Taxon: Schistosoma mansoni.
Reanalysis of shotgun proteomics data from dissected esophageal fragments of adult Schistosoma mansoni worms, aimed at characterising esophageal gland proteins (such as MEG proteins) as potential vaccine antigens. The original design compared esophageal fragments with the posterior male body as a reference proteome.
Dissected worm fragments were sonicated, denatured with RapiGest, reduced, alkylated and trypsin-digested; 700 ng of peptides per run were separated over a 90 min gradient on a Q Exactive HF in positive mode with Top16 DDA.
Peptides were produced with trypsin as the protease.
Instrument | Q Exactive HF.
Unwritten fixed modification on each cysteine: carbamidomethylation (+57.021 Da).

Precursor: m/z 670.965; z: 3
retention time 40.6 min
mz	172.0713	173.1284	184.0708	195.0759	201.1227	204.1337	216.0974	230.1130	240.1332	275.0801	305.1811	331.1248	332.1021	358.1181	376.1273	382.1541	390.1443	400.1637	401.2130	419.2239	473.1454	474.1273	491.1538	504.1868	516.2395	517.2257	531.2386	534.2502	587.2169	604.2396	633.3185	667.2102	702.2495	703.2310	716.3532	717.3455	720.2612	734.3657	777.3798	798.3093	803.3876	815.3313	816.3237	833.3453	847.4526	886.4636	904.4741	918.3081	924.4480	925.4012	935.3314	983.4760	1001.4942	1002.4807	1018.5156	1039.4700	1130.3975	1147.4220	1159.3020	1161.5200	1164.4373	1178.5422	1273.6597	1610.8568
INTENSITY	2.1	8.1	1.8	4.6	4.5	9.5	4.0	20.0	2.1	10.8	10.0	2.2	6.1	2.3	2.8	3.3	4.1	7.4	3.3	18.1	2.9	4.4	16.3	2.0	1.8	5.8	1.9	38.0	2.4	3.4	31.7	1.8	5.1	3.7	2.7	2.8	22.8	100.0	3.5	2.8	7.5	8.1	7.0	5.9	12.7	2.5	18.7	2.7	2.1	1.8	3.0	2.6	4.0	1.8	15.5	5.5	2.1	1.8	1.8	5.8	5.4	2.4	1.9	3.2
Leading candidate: TQCNTDLCNGLTVDNTGK
Estimated probability: 0.99
Matched intensity: 85% | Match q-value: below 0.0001 | Measured neutral mass: 2009.873 Da | Residues the ladder does not order: T1-Q2, T5-D6, G17-K18
Assigned peaks:
204.1337: y2 +GK
305.1811: y3 +T
419.2239: y4 +N
534.2502: y5 +D
633.3185: y6 +V
734.3657: y7 +T
847.4526: y8 +L
904.4741: y9 +G
1018.5156: y10 +N
1178.5422: y11 +C
230.1130: b2 +TQ
390.1443: b3 +C
504.1868: b4 +N
720.2612: b6 +TD
833.3453: b7 +L
1164.4373: b10 +CNG
401.2130: y4-H2O
516.2395: y5-H2O
517.2257: y5-NH3
716.3532: y7-H2O
717.3455: y7-NH3
886.4636: y9-H2O
1001.4942: y10-NH3
1161.5200: y11-NH3
587.2169: b5-H2O
702.2495: b6-H2O
703.2310: b6-NH3
815.3313: b7-H2O
816.3237: b7-NH3
1147.4220: b10-NH3
172.0713: int. NG
173.1284: int. TV-CO
201.1227: int. TV
216.0974: int. NT
275.0801: int. CN
331.1248: int. NTD
332.1021: int. CNG
358.1181: int. CNT-H2O
376.1273: int. CNT
491.1538: int. CNTD